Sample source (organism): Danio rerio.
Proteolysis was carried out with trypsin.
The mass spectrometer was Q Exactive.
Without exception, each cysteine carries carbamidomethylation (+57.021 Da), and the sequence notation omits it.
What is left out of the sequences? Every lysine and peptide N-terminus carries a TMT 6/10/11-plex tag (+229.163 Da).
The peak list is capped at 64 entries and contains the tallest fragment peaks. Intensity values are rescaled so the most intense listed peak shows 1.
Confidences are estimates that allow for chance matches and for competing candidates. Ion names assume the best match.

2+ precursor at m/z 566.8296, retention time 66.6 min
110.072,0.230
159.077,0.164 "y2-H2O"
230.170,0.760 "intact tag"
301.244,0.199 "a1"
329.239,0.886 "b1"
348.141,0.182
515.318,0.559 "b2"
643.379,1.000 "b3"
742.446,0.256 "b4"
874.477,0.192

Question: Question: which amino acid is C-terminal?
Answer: Threonine, i.e. T.

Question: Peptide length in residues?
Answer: Residue count: 8.

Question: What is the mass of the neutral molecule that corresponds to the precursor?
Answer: That works out to 1131.645 Da: (m/z − 1.00728) × 2.

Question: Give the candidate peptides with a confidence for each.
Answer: VWQVTIGT
Reliability: 98%

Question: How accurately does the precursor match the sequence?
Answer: Computed m/z 566.8318, giving -3.9 ppm error.

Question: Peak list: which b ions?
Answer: b1, b2, b3 and b4.

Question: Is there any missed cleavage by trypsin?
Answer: No missed cleavages.